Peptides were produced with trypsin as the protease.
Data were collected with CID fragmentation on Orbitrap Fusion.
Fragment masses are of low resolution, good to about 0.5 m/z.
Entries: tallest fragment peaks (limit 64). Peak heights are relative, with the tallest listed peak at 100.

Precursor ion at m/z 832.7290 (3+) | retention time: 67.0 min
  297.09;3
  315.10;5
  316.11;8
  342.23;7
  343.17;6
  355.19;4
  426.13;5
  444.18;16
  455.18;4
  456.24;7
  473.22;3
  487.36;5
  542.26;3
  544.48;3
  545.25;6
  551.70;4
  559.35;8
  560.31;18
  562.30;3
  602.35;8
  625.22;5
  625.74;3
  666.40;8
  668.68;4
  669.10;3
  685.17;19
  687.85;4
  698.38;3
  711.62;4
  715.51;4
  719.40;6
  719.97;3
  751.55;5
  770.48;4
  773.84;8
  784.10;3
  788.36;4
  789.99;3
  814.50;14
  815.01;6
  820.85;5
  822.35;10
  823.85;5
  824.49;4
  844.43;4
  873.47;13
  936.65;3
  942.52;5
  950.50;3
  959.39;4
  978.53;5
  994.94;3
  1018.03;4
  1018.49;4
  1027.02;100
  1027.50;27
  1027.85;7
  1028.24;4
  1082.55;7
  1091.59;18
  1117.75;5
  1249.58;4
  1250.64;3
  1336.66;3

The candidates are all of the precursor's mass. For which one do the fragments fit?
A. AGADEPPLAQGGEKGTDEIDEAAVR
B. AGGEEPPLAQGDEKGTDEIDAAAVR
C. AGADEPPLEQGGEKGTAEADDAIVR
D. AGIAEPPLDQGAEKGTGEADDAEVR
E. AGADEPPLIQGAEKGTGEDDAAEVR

B; AGGEEPPLAQGDEKGTDEIDAAAVR.

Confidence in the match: 0.99
Peaks accounted for: b4-H2O (297.09), b4 (315.10), b5-H2O (426.13), b5 (444.18), y5 (487.36), y6 (602.35), y20 3+ (685.17), y13 2+ (687.85), y7-NH3 (698.38), y7 (715.51), b8 (751.55), y15 2+ (773.84), b9 (822.35), y8 (844.43), y17 2+ (873.47), b10 (950.50), y9 (959.39), y19 2+ (978.53), y20 2+ (1027.02), y21 2+ (1091.59)